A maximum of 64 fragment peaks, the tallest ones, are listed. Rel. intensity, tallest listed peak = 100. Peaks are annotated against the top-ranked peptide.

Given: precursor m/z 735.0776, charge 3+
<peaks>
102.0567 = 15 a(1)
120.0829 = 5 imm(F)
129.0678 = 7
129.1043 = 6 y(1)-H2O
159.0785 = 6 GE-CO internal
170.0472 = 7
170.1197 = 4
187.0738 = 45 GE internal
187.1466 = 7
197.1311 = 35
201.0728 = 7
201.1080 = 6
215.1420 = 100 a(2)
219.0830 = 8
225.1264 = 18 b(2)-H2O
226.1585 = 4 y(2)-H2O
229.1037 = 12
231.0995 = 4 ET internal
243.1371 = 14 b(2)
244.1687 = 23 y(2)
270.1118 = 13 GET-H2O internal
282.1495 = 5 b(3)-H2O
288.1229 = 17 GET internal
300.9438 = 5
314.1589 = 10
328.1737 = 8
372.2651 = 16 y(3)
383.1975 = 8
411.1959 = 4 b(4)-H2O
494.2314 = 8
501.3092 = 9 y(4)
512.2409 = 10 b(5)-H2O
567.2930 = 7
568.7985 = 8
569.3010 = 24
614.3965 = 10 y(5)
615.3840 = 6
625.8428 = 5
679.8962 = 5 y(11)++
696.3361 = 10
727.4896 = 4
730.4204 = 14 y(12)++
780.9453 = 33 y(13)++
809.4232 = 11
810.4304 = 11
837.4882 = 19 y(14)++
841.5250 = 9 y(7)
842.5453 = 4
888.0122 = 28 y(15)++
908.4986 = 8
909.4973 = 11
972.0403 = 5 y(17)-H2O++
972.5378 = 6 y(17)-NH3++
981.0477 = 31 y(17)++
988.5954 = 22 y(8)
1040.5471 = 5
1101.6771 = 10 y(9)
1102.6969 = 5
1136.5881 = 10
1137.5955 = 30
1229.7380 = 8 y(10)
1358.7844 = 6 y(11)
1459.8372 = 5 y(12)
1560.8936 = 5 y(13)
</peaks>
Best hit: EIGETLTTEQIFNLLEKPK
Confidence: 99%
Modifications: none
Chemical formula: C99H163N23O33
Calculated mass: 2202.1784 Da
Intensity explained: 64%
Backbone bonds with an ion: 14 of 18
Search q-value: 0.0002
Organism: Carnobacterium maltaromaticum

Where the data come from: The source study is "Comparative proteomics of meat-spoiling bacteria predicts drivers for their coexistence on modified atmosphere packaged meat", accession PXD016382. Sample details: material: bacterial cells; medium: meat simulation medium; time: exponential growth phase. Protease used: trypsin. Run on Q Exactive HF-X, fragmented with HCD.